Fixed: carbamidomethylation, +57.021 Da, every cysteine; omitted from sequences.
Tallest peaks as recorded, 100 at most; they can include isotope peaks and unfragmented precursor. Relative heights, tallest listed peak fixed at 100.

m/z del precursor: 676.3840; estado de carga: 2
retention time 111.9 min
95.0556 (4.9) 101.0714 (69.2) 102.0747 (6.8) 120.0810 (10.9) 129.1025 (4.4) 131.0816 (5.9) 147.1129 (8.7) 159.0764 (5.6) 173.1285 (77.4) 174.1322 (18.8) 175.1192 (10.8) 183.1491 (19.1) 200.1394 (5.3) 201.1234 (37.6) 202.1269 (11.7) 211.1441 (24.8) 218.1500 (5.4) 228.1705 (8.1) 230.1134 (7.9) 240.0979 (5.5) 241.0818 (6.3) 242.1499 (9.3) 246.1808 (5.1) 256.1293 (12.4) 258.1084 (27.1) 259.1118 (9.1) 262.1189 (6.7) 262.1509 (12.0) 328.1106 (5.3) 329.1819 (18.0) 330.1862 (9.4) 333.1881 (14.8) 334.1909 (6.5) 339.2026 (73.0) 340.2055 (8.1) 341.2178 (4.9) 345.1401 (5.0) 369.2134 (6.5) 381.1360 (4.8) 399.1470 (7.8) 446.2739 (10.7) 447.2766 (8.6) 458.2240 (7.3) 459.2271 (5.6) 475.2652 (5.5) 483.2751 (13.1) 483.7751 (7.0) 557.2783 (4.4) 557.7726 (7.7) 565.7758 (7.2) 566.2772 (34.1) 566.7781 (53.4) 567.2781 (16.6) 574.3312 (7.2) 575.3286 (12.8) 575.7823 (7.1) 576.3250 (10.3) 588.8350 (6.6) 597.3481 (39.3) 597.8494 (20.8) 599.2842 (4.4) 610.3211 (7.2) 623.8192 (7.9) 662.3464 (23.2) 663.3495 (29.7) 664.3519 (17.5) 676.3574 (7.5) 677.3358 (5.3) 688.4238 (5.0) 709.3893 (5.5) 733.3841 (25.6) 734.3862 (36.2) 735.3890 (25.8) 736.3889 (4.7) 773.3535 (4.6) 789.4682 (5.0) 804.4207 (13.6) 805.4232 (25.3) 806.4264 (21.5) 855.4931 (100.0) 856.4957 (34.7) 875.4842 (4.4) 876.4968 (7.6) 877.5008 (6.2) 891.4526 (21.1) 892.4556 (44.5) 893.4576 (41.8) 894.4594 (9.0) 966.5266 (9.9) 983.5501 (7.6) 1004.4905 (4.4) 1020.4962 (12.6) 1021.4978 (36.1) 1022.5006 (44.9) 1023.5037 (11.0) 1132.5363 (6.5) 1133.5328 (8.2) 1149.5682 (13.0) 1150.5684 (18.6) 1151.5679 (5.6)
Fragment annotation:
imm Q	101.0714
imm Q M+1	102.0747
y1-H2O	129.1025
a2	131.0816
y1	147.1129
b2	159.0764
y2-H2O	228.1705
y2	246.1808
b3	256.1293
a4	341.2178
b4	369.2134
y9-H2O++	483.2751
y9-H2O++ M+1	483.7751
y11-NH3++	588.8350
y11++	597.3481
y11++ M+1	597.8494
y8	855.4931
y8 M+1	856.4957
y9-NH3	966.5266
y9	983.5501
Putative peptide: SAPLQPGENVIVK
Match confidence: 0.99
Mods: none | Elemental formula: C60H102N16O19 | Mass error: +2.0 ppm | Matched intensity: 23% | Bond coverage: 6 of 12 | Observed mass: 1350.753 Da | Residues whose order the peaks leave open: S1-A2, P6-I11
Another precursor seems to contribute: SLQESAASELASR (2+, m/z 674.84): y1 175.1192, b2 201.1234, y2 262.1509, b3 329.1819, y3 333.1881, y4 446.2739, b4 458.2240, y6 662.3464, y7 733.3841, y8 804.4207, y9 891.4526, y10 1020.4962

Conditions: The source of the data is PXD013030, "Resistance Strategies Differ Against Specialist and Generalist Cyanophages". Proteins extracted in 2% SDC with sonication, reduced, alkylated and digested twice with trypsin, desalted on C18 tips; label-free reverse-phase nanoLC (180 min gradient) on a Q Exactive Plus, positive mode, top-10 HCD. The sample: organism: Synechococcus; treatment: cyanophage infection. The digestion used trypsin. Fragmentation was carried out by HCD.